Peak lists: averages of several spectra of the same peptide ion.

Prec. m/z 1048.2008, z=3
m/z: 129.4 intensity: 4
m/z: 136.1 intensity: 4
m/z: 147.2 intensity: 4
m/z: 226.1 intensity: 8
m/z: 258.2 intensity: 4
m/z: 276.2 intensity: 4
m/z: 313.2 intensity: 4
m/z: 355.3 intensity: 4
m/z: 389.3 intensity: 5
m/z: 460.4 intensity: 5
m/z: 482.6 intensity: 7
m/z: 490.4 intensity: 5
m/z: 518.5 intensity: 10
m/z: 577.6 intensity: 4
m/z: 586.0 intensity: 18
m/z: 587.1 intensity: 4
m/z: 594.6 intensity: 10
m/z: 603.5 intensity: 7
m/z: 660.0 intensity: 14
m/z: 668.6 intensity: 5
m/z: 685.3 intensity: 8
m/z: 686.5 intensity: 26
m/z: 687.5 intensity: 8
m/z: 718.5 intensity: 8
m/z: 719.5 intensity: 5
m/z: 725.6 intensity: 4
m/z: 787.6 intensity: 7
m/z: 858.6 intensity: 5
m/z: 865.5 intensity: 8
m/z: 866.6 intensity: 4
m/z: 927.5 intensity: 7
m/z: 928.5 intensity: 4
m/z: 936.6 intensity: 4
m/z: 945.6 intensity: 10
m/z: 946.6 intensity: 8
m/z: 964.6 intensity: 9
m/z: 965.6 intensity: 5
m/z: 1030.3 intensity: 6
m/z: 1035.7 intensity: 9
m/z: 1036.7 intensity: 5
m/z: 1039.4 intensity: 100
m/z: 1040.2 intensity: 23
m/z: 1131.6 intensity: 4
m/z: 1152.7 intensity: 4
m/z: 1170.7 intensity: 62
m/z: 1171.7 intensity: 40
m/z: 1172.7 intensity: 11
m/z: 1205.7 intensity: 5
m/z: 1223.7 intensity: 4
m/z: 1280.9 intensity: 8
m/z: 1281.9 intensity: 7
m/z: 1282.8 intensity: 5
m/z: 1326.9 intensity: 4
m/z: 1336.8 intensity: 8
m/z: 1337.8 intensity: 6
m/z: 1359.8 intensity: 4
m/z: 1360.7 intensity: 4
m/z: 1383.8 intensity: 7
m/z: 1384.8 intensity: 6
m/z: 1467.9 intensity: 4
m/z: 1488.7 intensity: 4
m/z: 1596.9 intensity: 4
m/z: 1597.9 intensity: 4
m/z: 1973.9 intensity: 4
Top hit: RFGQSAAFVASTLMEYGGVPQSATPESLLK
Assignment confidence: almost certain
Elemental formula: C140H220N36O44S | Backbone bonds with an ion: 17 of 29 | Residues the ladder does not order: R1-A7, S11-T12, G18-V19, P20-Q21, P25-E26, S27-L29
Peaks accounted for: 136.1: immonium Y, 147.2: y1, 276.2: a2, 355.3: y3-18, 460.4: y4, 518.5: b10^2, 586.0: y11^2, 660.0: b13-18^2, 686.5: y6, 687.5: y6+i, 718.5: b7, 719.5: b7+i, 787.6: y7, 858.6: y8, 865.5: b8, 866.6: b8+i, 927.5: y9-18, 928.5: y9-18+i, 936.6: a9, 945.6: y9, 964.6: b9, 965.6: b9+i, 1035.7: b10, 1036.7: b10+i, 1152.7: y11-18, 1170.7: y11, 1171.7: y11+i, 1205.7: b12-18, 1223.7: b12, 1326.9: y13, 1336.8: b13, 1337.8: b13+i, 1383.8: y14, 1384.8: y14+i, 1467.9: b14, 1596.9: b15, 1597.9: b15+i

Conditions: The sample comes from Zea mays. Tandem mass spectra were obtained by HCD. MS2 resolution: low (0.5 m/z tolerance).